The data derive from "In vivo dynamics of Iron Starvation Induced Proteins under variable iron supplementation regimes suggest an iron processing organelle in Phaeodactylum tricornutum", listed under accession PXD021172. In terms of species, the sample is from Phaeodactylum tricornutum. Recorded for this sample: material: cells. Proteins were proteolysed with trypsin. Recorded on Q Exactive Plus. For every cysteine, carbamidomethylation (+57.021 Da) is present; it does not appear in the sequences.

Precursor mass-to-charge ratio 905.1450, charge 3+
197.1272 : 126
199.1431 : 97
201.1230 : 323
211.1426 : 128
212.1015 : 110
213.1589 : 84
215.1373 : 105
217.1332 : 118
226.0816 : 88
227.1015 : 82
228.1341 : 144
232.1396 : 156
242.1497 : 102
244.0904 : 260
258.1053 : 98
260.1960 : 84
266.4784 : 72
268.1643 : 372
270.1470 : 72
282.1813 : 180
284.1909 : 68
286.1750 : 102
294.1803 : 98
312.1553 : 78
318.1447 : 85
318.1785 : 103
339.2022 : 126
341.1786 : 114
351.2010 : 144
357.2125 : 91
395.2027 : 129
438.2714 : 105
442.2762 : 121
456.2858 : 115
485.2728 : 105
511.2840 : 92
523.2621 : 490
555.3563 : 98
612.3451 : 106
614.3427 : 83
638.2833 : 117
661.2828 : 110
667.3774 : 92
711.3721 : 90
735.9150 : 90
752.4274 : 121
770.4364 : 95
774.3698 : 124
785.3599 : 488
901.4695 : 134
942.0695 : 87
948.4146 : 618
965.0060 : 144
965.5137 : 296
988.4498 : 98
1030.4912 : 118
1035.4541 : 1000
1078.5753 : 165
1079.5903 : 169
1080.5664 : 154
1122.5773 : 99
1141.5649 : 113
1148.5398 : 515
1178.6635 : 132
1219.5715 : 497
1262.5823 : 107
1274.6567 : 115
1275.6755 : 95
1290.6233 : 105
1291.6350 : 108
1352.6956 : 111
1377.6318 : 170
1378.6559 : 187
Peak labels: -
Sequence: unassigned
Observed mass: 2712.413 Da